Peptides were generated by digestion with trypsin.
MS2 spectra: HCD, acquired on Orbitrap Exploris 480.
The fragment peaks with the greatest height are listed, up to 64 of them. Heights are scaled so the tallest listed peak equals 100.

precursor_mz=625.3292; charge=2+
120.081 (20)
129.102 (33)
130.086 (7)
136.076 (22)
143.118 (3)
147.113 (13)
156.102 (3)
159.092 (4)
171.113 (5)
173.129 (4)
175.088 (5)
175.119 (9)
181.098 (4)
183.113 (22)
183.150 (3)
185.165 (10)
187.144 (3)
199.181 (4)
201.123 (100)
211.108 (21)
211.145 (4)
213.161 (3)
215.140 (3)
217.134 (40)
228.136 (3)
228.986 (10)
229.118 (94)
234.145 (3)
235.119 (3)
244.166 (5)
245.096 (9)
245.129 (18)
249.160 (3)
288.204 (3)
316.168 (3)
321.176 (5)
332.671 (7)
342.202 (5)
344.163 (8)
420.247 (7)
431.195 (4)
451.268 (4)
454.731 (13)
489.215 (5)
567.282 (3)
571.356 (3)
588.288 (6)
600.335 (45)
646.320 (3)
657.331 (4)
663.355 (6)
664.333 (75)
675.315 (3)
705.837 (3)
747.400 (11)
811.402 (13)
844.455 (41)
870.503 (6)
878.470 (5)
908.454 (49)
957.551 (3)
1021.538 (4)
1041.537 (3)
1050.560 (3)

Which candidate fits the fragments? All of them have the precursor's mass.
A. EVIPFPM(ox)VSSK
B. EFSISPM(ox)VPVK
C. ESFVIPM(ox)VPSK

EVIPFPM(ox)VSSK (A).

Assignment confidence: very strong, 99%
Ion assignments: 201.123 (a2), 229.118 (b2), 664.333 (y6), 908.454 (y8), 600.335 (y6-CH4SO), 844.455 (y8-CH4SO), 217.134 (int. PF-CO), 129.102 (y1-H2O), 211.108 (b2-H2O), 120.081 (immonium F), 245.129 (int. PF), 811.402 (y7), 147.113 (y1), 454.731 (y8(2+)), 747.400 (y7-CH4SO), 185.165 (int. VI-CO), 245.096 (int. PM(ox)), 344.163 (int. PM(ox)V), 332.671 (y6(2+)), 130.086 (y1-NH3), 420.247 (y4), 588.288 (int. PFPM(ox)V), 489.215 (int. PFPM(ox)), 321.176 (y3), 342.202 (b3), 431.195 (int. PM(ox)VS), 211.145 (int. IP), 1021.538 (y9), 646.320 (y6-H2O), 183.150 (int. IP-CO), 675.315 (int. PFPM(ox)VS), 234.145 (y2), 567.282 (y5), 213.161 (int. VI)